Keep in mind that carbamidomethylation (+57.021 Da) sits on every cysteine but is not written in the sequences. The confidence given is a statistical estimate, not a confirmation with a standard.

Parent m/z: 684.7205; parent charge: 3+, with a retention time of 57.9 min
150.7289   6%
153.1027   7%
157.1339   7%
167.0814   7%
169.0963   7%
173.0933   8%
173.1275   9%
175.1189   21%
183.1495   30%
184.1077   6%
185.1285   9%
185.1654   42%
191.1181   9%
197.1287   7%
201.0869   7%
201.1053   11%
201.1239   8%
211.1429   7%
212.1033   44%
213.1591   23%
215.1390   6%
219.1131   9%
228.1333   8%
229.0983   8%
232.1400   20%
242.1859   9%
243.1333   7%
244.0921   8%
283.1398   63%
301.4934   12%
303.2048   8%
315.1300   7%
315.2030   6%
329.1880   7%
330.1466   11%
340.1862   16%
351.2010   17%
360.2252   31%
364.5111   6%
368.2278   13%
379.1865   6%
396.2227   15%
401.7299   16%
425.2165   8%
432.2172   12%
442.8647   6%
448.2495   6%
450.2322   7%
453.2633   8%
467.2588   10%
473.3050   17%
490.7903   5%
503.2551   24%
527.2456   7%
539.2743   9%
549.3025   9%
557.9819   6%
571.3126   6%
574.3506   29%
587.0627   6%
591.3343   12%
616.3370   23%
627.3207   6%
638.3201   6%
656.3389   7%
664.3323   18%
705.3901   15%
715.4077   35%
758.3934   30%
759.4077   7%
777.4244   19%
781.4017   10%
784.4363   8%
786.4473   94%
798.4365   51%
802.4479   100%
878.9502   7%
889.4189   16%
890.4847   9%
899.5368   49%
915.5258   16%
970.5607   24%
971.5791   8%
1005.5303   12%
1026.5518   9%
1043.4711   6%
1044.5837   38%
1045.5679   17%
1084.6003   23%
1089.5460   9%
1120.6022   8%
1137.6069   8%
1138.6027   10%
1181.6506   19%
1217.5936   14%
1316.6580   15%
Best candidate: LKELAENPIELPMTIGGVK - 0.99
Theoretical neutral mass: 2051.1337 Da | Bonds covered: 11 of 18 | Protein match: L-glutamate gamma-semialdehyde dehydrogenase (pruA, A0ABY6IC57) | Organism: Streptomyces peucetius | Residues whose order the peaks leave open: L1-K2, E3-N7, G17-K19
Fragment matches:
| m/z | ion |
|---|---|
| 228.1333 | int IGG |
| 242.1859 | b2 |
| 303.2048 | y3 |
| 315.1300 | int AEN |
| 330.1466 | int PMT |
| 340.1862 | int PIE |
| 360.2252 | y4 |
| 401.7299 | y8^2 |
| 448.2495 | b8^2 |
| 473.3050 | y5 |
| 574.3506 | y6 |
| 705.3901 | y7 |
| 781.4017 | b7-17 |
| 784.4363 | y8-18 |
| 798.4365 | b7 |
| 802.4479 | y8 |
| 915.5258 | y9 |
| 1026.5518 | y10-18 |
| 1044.5837 | y10 |
| 1120.6022 | b10-17 |
| 1137.6069 | b10 |
| 1138.6027 | b10 13C |
Probable second peptide in the scan: GMPNAIAVLAAADR [z=2] - y1 175.1189, y4 432.2172, y5 503.2551, y6 616.3370, y7 715.4077, y8 786.4473, y10 970.5607

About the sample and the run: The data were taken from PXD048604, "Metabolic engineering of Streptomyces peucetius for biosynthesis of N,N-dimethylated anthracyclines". Sampled organism(s): Streptomyces peucetius subsp. caesius. Proteolysis was carried out with trypsin. These are HCD spectra acquired on Q Exactive HF.